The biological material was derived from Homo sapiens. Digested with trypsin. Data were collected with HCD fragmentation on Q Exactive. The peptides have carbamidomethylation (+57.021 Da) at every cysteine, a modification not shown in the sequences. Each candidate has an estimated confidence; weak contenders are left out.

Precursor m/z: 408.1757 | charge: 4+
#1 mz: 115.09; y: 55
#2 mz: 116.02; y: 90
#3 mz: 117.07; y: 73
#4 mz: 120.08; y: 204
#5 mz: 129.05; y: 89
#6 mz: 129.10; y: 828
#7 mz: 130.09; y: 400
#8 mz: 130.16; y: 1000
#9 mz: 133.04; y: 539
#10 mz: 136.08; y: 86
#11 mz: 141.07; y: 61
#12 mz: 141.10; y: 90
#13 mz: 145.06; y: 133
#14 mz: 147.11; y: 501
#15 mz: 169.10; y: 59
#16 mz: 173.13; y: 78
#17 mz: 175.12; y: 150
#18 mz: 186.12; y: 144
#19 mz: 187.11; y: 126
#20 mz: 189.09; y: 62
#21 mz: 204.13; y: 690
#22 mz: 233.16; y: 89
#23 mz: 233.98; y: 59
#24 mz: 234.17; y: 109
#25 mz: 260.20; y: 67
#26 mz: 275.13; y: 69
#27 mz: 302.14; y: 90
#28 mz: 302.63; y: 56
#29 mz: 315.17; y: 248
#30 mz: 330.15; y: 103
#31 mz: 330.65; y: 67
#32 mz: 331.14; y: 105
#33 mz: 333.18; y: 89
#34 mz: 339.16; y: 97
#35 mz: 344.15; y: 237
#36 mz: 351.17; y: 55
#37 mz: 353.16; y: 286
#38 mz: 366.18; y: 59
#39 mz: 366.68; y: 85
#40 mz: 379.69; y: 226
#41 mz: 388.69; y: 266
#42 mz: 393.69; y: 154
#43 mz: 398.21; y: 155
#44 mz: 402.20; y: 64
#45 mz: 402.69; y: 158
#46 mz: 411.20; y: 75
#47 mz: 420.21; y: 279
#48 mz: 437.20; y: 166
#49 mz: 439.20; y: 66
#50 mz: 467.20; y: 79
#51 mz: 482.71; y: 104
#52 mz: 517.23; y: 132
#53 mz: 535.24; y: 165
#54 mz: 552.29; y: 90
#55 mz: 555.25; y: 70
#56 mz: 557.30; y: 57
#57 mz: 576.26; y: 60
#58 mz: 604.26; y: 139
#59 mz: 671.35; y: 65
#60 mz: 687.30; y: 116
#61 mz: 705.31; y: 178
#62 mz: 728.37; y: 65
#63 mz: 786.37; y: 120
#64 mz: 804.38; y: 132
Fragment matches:
- y1 +K, 147.11
- y2 +G, 204.13
- y3 +E, 333.18
- y4 +S, 420.21
- y5 +D, 535.24
- b2 +SG, 145.06
- b5 +GQH, 467.20
- b6 +H, 604.26
- b6++, 302.63
- b7 +T, 705.31
- b7++, 353.16
- b8 +V, 804.38
- b8++, 402.69
- b9++ +C, 482.71
- y1-H2O, 129.10
- y1-NH3, 130.09
- y2-H2O, 186.12
- y2-NH3, 187.11
- y3-H2O, 315.17
- y4-H2O, 402.20
- y5-H2O, 517.23
- b7-H2O, 687.30
- b7-H2O++, 344.15
- b8-H2O, 786.37
- b8-H2O++, 393.69
- a2, 117.07
- a5, 439.20
- a6, 576.26
- HH internal, 275.13
- imm C(cam), 133.04
Potential peptides: {"SGGQHHTVCMDSEGK": "99%"}
Calculated mass: 1628.6671 Da; Precursor mass error: +4.0 ppm; Share of listed intensity explained: 60%; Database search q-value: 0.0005; Protein match: Regulator of chromosome condensation (RCC1, P18754); Species: Homo sapiens